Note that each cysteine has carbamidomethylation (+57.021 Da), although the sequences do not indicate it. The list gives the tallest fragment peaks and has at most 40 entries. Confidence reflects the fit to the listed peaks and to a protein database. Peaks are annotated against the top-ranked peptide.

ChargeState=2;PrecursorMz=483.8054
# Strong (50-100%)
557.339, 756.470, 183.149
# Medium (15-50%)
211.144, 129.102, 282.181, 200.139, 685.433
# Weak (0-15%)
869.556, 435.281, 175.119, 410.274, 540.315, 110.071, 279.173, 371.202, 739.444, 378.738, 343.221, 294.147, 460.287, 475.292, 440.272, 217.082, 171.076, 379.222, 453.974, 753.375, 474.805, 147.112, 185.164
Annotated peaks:
557.339	y5
756.470	y7
183.149	a2
211.144	b2
282.181	b3
200.139	AK internal
685.433	y6
869.556	y8
435.281	y8^2+
175.119	y1
410.274	b4
540.315	y5-17
279.173	y5^2+
739.444	y7-17
378.738	y7^2+
343.221	y6^2+
460.287	y4
475.292	p-17^2+
474.805	p-18^2+
Candidate: PIAKPLATR - confident
PTMs: none; Molecular formula: C44H79N13O11; Theoretical neutral mass: 965.6022 Da; Precursor error: -6.2 ppm; Explained intensity: 89%; Measured neutral mass: 965.596 Da; Stretches of unproven order: L6-T8

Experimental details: Species sampled: Homo sapiens. Acquired with HCD fragmentation.